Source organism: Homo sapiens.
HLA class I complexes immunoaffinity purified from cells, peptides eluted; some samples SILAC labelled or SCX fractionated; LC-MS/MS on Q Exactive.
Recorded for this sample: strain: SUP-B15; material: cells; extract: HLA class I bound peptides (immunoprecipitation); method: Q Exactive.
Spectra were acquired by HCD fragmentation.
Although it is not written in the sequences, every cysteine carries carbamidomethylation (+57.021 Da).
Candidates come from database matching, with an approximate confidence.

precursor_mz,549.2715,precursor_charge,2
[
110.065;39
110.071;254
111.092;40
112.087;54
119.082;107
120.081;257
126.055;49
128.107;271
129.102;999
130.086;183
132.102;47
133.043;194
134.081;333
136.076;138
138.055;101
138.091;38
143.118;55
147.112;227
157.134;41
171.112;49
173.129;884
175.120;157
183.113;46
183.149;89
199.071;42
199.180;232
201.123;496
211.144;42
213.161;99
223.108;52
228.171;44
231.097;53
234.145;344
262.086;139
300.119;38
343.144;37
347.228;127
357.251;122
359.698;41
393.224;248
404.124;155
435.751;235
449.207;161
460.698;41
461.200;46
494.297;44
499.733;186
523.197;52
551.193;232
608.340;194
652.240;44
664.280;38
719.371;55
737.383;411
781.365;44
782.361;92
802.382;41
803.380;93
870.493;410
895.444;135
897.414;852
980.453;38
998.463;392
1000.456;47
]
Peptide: VTCENFISK (0.99)
Modifications: only the fixed ones; Share of listed intensity explained: 61%; Bond coverage: 8 of 8; Taxon: Homo sapiens; Stretches of unproven order: none
Fragment annotation: y1 = 147.112, y2 = 234.145, y3 = 347.228, y4 = 494.297, y5 = 608.340, y6 = 737.383, y7 = 897.414, y7++ = 449.207, y8 = 998.463, y8++ = 499.733, b2 = 201.123, y1-H2O = 129.102, y1-NH3 = 130.086, y6-H2O = 719.371, y8-H2O = 980.453, b2-H2O = 183.113, b3-H2O = 343.144, a2 = 173.129, int(TC) = 262.086, int(CEN) = 404.124, int(CENF) = 551.193, imm. F = 120.081, imm. C(cam) = 133.043